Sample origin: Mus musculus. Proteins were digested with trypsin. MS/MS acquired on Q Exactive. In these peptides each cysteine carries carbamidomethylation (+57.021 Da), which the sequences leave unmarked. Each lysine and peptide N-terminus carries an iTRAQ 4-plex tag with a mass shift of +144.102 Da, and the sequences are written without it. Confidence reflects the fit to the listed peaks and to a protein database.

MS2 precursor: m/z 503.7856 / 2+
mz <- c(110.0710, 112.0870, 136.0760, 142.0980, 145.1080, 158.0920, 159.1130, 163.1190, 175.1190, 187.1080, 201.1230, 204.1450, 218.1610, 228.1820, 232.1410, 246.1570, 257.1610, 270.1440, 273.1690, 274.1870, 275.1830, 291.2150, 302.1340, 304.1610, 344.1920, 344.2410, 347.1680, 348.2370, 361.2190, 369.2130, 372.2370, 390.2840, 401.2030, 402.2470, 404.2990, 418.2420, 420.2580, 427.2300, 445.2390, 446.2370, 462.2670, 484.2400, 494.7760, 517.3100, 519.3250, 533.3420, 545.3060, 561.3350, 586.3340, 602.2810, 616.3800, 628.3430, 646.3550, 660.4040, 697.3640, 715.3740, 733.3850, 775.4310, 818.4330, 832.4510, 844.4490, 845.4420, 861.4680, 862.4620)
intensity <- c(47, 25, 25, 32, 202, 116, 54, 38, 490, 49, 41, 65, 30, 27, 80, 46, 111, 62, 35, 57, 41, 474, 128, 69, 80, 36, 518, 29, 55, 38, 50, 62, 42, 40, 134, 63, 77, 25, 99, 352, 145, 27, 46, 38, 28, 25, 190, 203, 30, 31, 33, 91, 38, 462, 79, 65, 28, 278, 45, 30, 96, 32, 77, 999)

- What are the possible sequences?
  1. SDVVTSVR	very high

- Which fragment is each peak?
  [(175.1190, "y1"), (274.1870, "y2"), (361.2190, "y3"), (462.2670, "y4"), (561.3350, "y5"), (660.4040, "y6"), (775.4310, "y7"), (232.1410, "b1"), (347.1680, "b2"), (446.2370, "b3"), (545.3060, "b4"), (646.3550, "b5"), (733.3850, "b6"), (832.4510, "b7"), (158.0920, "y1-NH3"), (257.1610, "y2-NH3"), (344.1920, "y3-NH3"), (445.2390, "y4-NH3"), (628.3430, "b5-H2O"), (715.3740, "b6-H2O"), (204.1450, "a1"), (418.2420, "a3"), (517.3100, "a4"), (494.7760, "p-H2O++"), (159.1130, "int(SV-CO)"), (187.1080, "int(SV)"), (201.1230, "int(VT)"), (112.0870, "imm. R-NH3"), (145.1080, "cleaved tag")]

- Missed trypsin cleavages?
  No missed cleavages.

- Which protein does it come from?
  Ornithine aminotransferase, mitochondrial (Oat, P29758), residues 365 to 372.